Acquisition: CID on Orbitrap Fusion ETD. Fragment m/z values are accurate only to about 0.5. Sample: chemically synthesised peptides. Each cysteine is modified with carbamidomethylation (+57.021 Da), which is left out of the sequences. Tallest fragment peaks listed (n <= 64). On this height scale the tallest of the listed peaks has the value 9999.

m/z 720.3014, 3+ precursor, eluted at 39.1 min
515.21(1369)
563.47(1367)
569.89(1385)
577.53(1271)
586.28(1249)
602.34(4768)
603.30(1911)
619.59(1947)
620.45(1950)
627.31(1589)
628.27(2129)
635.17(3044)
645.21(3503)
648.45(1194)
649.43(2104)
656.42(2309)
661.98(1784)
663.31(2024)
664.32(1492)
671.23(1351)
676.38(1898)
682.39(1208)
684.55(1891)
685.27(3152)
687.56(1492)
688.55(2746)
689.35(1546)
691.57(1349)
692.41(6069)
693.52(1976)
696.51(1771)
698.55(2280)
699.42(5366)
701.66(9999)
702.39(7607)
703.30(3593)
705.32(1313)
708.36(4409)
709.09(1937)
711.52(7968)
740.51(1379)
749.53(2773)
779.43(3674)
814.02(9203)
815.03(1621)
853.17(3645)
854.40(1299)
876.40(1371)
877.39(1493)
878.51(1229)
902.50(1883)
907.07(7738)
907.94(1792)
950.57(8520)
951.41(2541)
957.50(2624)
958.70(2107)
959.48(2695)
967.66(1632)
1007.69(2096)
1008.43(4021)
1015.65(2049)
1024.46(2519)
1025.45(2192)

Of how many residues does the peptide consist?
19 residues in total.

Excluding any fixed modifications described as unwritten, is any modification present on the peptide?
The answer is no.

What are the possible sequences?
SGDSWEELEDYDFGASHSK
Reliability: almost certain

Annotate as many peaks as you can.
586.28  y(6)
685.27  y(12)^2+
749.53  y(13)^2+
814.02  y(14)^2+
907.07  y(15)^2+
950.57  y(16)^2+
656.42  b(11)^2+
515.21  b(5)-18

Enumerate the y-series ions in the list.
y6, y12, y13, y14, y15 and y16.

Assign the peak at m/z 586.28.
Assignment for m/z 586.28: y(6), i.e. the last 6 residues (GASHSK), charge 1+.